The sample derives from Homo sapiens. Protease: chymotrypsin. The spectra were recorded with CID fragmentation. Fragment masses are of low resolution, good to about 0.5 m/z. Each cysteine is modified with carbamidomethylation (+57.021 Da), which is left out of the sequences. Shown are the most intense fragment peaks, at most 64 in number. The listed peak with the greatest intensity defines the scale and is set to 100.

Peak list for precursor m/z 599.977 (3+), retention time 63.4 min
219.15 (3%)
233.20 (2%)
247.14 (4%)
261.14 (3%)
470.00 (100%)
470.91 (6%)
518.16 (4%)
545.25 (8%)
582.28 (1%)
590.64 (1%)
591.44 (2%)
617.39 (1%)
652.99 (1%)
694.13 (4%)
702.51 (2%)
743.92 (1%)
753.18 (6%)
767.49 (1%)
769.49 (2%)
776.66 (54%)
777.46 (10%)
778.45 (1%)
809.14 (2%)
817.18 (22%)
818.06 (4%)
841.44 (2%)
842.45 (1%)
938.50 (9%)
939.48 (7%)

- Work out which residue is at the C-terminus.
  F, phenylalanine.

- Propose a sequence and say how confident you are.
  1. VFPRPSYQEEAVTKF	almost certain, 99%

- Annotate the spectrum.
  a2+ 219.15, b2+ 247.14, y13+++ 518.16, b14+++ 545.25, b13++ 753.18, y13++ 776.66, b14++ 817.18

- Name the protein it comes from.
  Tripeptidyl-peptidase 1 (TPP1, O14773), residues 415 to 429.

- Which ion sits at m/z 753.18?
  m/z 753.18 = b13++; the first 13 residues (VFPRPSYQEEAVT), charge 2+.

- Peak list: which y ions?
  y13.